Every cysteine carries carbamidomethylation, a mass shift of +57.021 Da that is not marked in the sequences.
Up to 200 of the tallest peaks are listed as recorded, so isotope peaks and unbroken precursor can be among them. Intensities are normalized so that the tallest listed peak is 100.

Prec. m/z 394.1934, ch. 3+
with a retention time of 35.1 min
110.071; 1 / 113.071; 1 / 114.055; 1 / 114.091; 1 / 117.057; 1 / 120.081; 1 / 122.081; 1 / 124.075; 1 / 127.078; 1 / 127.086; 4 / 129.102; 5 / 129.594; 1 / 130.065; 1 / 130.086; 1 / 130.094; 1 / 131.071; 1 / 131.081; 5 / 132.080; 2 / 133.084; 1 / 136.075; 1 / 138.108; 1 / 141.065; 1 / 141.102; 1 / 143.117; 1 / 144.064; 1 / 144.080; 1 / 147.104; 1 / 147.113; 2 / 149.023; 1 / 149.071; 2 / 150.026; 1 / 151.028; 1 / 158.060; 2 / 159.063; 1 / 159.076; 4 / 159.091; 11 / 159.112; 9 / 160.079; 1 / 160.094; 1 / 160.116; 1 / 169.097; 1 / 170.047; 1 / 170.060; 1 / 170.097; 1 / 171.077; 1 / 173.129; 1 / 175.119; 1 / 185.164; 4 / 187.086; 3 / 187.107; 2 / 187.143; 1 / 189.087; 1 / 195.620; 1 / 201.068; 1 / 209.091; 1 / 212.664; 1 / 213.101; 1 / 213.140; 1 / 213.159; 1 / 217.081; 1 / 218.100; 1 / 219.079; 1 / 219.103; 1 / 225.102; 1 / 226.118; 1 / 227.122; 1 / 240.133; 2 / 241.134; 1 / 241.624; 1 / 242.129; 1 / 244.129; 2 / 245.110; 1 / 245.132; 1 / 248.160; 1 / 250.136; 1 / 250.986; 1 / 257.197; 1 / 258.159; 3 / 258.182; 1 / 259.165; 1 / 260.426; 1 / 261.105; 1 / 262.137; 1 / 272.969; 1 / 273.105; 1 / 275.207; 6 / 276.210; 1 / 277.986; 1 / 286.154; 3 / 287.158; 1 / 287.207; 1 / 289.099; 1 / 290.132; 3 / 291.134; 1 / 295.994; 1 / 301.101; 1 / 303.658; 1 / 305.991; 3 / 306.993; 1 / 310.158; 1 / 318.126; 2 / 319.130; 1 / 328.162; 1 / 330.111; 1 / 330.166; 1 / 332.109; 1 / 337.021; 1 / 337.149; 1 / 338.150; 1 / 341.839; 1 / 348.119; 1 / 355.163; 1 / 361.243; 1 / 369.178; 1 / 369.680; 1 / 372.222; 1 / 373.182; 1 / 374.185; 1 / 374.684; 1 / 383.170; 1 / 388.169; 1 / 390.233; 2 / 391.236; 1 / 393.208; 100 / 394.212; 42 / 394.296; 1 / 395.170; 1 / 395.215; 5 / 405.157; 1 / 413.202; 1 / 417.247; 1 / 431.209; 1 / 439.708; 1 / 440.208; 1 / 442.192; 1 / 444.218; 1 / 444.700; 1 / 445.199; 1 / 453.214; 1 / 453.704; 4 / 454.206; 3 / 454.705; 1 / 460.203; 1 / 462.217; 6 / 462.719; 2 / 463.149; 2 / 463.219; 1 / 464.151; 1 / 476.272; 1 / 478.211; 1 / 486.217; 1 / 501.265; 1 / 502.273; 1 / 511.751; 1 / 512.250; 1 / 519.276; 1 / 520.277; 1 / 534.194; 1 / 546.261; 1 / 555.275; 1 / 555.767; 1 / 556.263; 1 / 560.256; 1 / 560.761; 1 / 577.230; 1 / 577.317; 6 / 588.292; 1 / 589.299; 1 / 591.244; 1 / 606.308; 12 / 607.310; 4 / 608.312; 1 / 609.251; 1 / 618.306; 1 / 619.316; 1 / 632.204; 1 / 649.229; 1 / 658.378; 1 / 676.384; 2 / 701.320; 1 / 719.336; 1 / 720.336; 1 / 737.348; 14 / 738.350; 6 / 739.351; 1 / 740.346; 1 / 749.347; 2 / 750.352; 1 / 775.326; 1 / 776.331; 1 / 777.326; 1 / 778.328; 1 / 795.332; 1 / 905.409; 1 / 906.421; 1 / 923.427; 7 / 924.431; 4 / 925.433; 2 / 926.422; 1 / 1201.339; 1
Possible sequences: {"ASVWMSEDKK": "very high"}
Formula: C51H81N13O17S
Calculated mass: 1179.5594 Da
Intensity explained: 39%
From protein: Serine-rich single-pass membrane protein 1 (SSMEM1, Q8WWF3)
Neutral mass: 1179.558 Da
Order not shown by the fragments: A1-S2
Interpreted peaks:
  147.11 y(1)
  275.21 y(2)
  138.11 y(2)(2+)
  390.23 y(3)
  195.62 y(3)(2+)
  519.28 y(4)
  606.31 y(5)
  303.66 y(5)(2+)
  737.35 y(6)
  369.18 y(6)(2+)
  923.43 y(7)
  462.22 y(7)(2+)
  511.75 y(8)(2+)
  159.08 b(2)
  129.10 y(1)-H2O
  130.09 y(1)-NH3
  257.20 y(2)-H2O
  258.18 y(2)-NH3
  129.59 y(2)-NH3(2+)
  372.22 y(3)-H2O
  187.11 y(3)-NH3(2+)
  501.27 y(4)-H2O
  588.29 y(5)-H2O
  719.34 y(6)-H2O
  905.41 y(7)-H2O
  453.21 y(7)-H2O(2+)
  453.70 y(7)-NH3(2+)
  546.26 y(9)-H2O(2+)
  141.07 b(2)-H2O
  240.13 b(3)-H2O
  131.08 a(2)
  189.09 SE-CO internal
  201.07 MS-H2O internal
  217.08 SE internal
  219.08 MS internal
  244.13 DK internal
  258.16 VW-CO internal
  286.15 VW internal
  290.13 WM-CO internal
  318.13 WM internal
  330.11 MSE-H2O internal
  332.11 SED internal
  348.12 MSE internal
  405.16 WMS internal
  460.20 SEDK internal
  463.15 MSED internal
  159.09 immonium W
  130.09 y(2)-NH3(2+) iso1
  160.08 b(2) iso1
  160.09 immonium W iso1
  241.13 b(3)-H2O iso1
  245.13 DK internal iso1
  259.17 VW-CO internal iso1
  276.21 y(2) iso1
  287.16 VW internal iso1
  291.13 WM-CO internal iso1
  319.13 WM internal iso1
  369.68 y(6)(2+) iso1
  391.24 y(3) iso1
  454.21 y(7)-NH3(2+) iso1
  454.71 y(7)-NH3(2+) iso2
  462.72 y(7)(2+) iso1
  463.22 y(7)(2+) iso2
  464.15 MSED internal iso1
  502.27 y(4)-H2O iso1
  512.25 y(8)(2+) iso1
  520.28 y(4) iso1
  589.30 y(5)-H2O iso1
  607.31 y(5) iso1
  608.31 y(5) iso2
  720.34 y(6)-H2O iso1
  738.35 y(6) iso1
  739.35 y(6) iso2
  924.43 y(7) iso1
  925.43 y(7) iso2

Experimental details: The sample derives from Homo sapiens. Enzyme used for proteolysis: trypsin. Tandem mass spectra were obtained by HCD.